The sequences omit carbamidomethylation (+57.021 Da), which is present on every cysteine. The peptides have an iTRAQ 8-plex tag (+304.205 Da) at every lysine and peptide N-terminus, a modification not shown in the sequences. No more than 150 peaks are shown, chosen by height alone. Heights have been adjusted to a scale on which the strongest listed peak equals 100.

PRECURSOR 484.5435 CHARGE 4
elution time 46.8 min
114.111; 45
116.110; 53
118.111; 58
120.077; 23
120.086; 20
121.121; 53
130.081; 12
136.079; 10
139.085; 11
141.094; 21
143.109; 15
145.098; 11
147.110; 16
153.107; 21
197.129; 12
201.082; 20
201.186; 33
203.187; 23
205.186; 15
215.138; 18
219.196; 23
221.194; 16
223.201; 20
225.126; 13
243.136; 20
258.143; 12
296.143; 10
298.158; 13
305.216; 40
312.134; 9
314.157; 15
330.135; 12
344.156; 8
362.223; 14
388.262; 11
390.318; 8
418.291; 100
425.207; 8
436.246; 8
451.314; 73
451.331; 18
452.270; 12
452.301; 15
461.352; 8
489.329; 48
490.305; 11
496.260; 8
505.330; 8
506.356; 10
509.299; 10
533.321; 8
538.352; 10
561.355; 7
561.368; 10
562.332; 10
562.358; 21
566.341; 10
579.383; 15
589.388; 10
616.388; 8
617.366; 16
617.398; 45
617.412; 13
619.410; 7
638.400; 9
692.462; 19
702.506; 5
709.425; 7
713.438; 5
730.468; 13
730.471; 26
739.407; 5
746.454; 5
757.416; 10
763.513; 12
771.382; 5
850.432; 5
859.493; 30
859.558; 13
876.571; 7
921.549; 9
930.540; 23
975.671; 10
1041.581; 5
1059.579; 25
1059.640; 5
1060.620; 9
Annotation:
418.291,b1
451.314,y1
118.111,reporter ion
116.110,reporter ion
121.121,reporter ion
489.329,b2
617.398,b3
114.111,reporter ion
730.471,b4
1059.579,b7
930.540,b6
562.358,y2-NH3
692.462,y3
579.383,y2
859.558,y5-NH3
589.388,a3
876.571,y5
1059.640,y7-NH3
1041.581,b7-H2O
713.438,b4-NH3
746.454,y4-NH3
Best match: IAQLEAELALQK
Estimated probability: 0.99
PTMs: only the fixed ones
Elemental formula: C73[13C]14H151N21[15N]2O25
Monoisotopic mass: 1934.1662 Da
Precursor mass error: -11.0 ppm
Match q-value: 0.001
Neutral mass: 1934.145 Da
Stretches of unproven order: E5-A6, L8-A9

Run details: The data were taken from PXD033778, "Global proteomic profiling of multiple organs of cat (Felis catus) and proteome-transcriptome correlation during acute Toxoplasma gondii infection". The sample originates from Felis catus. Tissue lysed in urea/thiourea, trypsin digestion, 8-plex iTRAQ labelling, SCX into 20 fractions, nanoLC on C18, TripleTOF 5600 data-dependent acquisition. Sample conditions: time: 7 days post-infection. Digestion enzyme: trypsin. Instrument used: TripleTOF 5600.